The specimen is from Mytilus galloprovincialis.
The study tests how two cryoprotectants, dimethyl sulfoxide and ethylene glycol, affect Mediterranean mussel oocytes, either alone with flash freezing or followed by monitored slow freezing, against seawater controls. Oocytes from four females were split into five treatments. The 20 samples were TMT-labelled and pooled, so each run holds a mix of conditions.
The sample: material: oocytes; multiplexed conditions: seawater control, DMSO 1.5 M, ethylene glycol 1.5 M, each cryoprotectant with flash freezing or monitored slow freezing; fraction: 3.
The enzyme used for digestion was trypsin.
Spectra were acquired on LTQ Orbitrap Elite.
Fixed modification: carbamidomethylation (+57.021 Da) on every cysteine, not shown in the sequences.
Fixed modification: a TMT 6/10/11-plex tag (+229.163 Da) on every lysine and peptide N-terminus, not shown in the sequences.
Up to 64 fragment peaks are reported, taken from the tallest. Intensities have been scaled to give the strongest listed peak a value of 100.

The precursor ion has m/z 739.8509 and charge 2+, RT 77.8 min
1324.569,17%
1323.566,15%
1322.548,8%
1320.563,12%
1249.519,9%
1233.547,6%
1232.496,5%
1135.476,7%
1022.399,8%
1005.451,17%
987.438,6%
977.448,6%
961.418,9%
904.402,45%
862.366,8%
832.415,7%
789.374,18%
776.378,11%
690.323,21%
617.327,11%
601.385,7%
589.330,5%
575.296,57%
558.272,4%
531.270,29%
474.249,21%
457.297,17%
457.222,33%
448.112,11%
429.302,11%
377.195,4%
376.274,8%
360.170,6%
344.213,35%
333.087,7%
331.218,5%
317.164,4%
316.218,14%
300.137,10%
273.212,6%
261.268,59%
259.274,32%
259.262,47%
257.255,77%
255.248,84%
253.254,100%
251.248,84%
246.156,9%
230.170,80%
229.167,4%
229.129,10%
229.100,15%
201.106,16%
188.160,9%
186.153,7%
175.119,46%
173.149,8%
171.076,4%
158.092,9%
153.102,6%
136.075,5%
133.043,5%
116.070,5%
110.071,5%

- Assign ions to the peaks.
  * 175.12 = y1
* 246.16 = y2
* 377.20 = y3
* 474.25 = y4
* 575.30 = y5
* 690.32 = y6
* 862.37 = y8
* 1022.40 = y9
* 1135.48 = y10
* 344.21 = b1
* 457.30 = b2
* 617.33 = b3
* 789.37 = b5
* 904.40 = b6
* 1005.45 = b7
* 1233.55 = b9
* 158.09 = y1-NH3
* 229.13 = y2-NH3
* 360.17 = y3-NH3
* 457.22 = y4-NH3
* 558.27 = y5-NH3
* 987.44 = b7-H2O
* 316.22 = a1
* 429.30 = a2
* 589.33 = a3
* 300.14 = internal-PMA
* 333.09 = internal-CGD
* 448.11 = internal-CGDD
* 133.04 = immonium C(cam)
* 230.17 = whole tag

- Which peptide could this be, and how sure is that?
  NLCGDDTPMAR
Estimated confidence: 99%

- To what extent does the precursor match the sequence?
  Calc. m/z 739.8501, error +1.1 ppm.

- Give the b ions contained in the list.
  b1, b2, b3, b5, b6, b7 and b9.